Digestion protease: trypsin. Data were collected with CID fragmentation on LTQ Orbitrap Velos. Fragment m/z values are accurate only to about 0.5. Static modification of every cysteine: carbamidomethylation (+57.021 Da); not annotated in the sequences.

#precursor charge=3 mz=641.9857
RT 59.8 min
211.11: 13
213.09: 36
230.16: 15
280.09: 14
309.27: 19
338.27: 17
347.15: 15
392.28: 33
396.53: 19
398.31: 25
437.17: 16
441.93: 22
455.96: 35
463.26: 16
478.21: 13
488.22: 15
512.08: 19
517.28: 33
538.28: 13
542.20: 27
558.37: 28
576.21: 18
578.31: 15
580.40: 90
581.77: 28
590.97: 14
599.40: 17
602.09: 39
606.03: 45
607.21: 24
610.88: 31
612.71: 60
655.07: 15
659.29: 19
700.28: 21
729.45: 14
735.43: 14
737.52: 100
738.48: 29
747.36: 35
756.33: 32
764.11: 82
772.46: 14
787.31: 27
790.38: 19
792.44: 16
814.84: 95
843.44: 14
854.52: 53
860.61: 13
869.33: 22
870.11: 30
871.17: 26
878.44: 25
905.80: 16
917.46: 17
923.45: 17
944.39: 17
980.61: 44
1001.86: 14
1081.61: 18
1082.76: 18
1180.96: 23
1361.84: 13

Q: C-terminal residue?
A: Lysine, symbol K.

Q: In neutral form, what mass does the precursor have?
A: 1922.935 Da, found by subtracting 1.00728 from the m/z and multiplying the difference by 3.

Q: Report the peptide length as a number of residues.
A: Residue count: 16.

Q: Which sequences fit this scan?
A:
1. APQTCWVTGWGYLKEK - almost certain, 99%

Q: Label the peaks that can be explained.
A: 517.28 y4 | 737.52 y6 | 923.45 y7 | 980.61 y8 | 1081.61 y9 | 590.97 y10^2 | 764.11 y12^2 | 814.84 y13^2 | 878.44 y14^2 | 398.31 b4 | 558.37 b5 | 843.44 b7 | 944.39 b8 | 738.48 y6 13C